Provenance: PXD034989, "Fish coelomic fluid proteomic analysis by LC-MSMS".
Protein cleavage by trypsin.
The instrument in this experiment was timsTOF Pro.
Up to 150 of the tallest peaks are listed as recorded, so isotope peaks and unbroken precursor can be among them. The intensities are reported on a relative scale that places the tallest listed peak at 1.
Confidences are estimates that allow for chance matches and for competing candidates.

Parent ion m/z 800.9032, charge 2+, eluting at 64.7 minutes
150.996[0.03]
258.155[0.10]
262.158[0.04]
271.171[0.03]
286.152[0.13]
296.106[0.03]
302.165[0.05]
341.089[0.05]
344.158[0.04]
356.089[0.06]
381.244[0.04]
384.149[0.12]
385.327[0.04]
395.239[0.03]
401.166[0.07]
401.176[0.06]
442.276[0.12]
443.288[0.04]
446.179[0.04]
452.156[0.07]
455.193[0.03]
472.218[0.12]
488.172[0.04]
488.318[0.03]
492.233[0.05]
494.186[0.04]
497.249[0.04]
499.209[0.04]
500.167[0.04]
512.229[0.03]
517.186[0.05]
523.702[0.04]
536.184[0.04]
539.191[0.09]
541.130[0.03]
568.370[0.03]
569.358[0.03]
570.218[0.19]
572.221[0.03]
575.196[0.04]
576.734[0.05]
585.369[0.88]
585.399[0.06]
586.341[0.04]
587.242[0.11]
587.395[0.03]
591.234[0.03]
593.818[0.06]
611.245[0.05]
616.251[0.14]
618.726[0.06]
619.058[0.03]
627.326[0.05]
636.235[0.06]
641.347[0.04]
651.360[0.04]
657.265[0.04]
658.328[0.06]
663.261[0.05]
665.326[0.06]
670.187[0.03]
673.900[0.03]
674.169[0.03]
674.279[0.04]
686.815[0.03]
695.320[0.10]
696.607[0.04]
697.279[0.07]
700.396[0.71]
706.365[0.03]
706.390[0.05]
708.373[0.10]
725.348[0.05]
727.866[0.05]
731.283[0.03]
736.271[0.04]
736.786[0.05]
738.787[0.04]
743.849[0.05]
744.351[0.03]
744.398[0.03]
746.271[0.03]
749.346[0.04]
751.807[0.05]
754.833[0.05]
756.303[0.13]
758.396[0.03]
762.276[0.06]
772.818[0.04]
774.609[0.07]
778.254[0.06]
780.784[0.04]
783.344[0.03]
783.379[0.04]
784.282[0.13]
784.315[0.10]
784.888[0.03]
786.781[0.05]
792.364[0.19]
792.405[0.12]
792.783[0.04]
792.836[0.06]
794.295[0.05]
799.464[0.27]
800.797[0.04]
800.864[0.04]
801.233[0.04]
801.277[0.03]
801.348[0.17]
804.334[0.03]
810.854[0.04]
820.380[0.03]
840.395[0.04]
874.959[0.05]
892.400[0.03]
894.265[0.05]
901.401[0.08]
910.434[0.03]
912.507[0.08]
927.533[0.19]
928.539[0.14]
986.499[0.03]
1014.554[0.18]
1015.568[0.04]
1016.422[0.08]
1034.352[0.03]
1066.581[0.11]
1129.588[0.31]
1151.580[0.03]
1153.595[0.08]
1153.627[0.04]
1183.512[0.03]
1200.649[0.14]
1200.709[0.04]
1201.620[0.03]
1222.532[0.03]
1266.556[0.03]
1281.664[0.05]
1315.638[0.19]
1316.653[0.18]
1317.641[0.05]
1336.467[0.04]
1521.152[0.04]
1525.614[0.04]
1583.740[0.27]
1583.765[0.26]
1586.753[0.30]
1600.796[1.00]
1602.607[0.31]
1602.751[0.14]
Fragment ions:
* 488.318 = y4
* 585.369 = y5 +P
* 700.396 = y6 +D
* 927.533 = y8 +QV
* 1014.554 = y9 +S
* 1129.588 = y10 +D
* 1315.638 = y12 +DA
* 658.328 = y12^2+
* 286.152 = b2 +WV
* 401.176 = b3 +D
* 472.218 = b4 +A
* 587.242 = b5 +D
* 674.279 = b6 +S
* 901.401 = b8 +QV
* 1016.422 = b9 +D
* 271.171 = y2-NH3
* 784.315 = b7-H2O
* 258.155 = a2
* 1600.796 = prec
* 401.166 = internal-VDAD
* 928.539 = y8 isotope
* 1316.653 = y12 isotope
Putative IDs:
1) WVDADSQVDPSLLR, high
PTMs: none; Elemental formula: C70H109N19O24; Calculated monoisotopic mass: 1599.7893 Da; Bond coverage: 8 of 13; Residues the ladder does not order: W1-V2, Q7-V8, S11-R14